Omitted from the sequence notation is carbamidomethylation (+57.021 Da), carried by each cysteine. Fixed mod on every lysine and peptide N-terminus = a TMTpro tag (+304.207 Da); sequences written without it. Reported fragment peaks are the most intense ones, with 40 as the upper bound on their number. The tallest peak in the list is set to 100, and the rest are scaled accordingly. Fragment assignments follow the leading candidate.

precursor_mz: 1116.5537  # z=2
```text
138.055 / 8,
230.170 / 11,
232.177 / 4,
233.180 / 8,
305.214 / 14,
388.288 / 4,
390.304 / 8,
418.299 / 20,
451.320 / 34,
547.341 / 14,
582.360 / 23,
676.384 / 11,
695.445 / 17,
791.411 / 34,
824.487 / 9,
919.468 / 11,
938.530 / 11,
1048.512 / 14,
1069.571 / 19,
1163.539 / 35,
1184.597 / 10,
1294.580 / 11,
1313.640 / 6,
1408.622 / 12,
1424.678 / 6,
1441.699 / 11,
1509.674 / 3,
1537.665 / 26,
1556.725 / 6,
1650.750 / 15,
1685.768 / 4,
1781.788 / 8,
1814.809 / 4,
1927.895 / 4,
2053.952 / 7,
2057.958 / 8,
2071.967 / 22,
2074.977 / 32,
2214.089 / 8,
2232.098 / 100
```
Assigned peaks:
y1	451.320
y2	582.360
y3	695.445
y4	824.487
y5	938.530
y6	1069.571
y7	1184.597
y8	1313.640
y9	1441.699
y10	1556.725
y11	1685.768
y12	1814.809
b1	418.299
b2	547.341
b3	676.384
b4	791.411
b5	919.468
b6	1048.512
b7	1163.539
b8	1294.580
b9	1408.622
b10	1537.665
b11	1650.750
b12	1781.788
y9-NH3	1424.678
a1	390.304
a10	1509.674
precursor	2232.098
intact tag	305.214
First choice: LEEDQEDMNELMK
ID confidence: confident, 99%
Modified residues: only the fixed ones | Chemical formula: C81[13C]14H156N18[15N]4O34S2 | Theoretical neutral mass: 2231.0947 Da | Explained intensity: 81% | Bond coverage: 12 of 12 | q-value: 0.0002 | Neutral mass: 2231.093 Da | Residues whose order the peaks leave open: none

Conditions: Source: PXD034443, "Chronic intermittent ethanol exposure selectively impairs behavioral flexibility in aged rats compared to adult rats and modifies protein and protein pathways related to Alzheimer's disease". Material from Rattus norvegicus was analysed. Sample details: material: hippocampus; time: aged (70 weeks old at start); tmt mix: ethanol gavage and water gavage rats; fraction: 9. Digestion protease: trypsin. Measured on Q Exactive HF.